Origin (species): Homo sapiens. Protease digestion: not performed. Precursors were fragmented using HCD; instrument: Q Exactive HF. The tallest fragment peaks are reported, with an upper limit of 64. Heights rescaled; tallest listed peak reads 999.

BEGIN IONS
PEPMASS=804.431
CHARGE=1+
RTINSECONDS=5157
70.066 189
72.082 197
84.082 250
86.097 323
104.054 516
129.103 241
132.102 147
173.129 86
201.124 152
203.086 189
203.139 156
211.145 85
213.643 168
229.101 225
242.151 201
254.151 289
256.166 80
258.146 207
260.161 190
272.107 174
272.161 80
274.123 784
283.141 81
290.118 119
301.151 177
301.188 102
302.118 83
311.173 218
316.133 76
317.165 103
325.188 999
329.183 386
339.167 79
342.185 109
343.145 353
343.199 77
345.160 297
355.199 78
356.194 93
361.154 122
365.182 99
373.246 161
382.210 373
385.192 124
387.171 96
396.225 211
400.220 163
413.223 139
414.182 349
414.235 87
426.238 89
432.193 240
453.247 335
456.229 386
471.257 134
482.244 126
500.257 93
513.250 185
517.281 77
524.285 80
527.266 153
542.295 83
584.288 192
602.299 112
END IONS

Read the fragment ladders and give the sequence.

The precursor has m/z 804.431 and charge 1+, which gives a neutral mass of 803.424 Da.

We read the y series from the C-terminus, starting from water plus a proton (19.018):
y1 132.102: +113.084 = L/I
y2 203.139: +71.037 = A
y3 260.161: +57.022 = G
y4 373.246: +113.085 = L/I
From the final y ion to the whole peptide (MH+): 431.19 = a gap, left open

Reading from the N-terminal end, the b series starts at a proton (1.007):
b(n) 274.123: +273.116 = a gap that fits S + W (order open)
b(n) 345.160: +71.037 = A
b(n) 432.193: +87.033 = S
b(n) 602.299: +170.106 = a gap that fits A + V, or G + L/I (order open)
Between the last b ion and the whole peptide (MH+ - H2O): 184.12 = a gap that fits A + L/I (order open)

Combined: {273.116}ASLGAL. These steps give only the mass of each gap. Leu and Ile weigh the same, so both are written L.

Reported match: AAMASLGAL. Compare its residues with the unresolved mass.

273.116: AAM, 273.115 by calculation
Whole peptide: calculated 803.421 Da, measured 803.424.

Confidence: near certain, 99%
Marked peaks: [(86.097, "L/I immonium"), (104.054, "M immonium"), (132.102, "y1"), (203.139, "y2"), (242.151, "y3-H2O"), (254.151, "int. ASL-H2O"), (258.146, "int. SLG"), (260.161, "y3"), (272.107, "int. MAS-H2O"), (272.161, "int. ASL"), (274.123, "b3"), (290.118, "int. MAS"), (317.165, "a4"), (329.183, "int. ASLG"), (345.160, "b4"), (361.154, "int. AMAS"), (373.246, "y4"), (414.182, "b5-H2O"), (432.193, "b5"), (527.266, "b6-H2O"), (584.288, "b7-H2O"), (602.299, "b7")]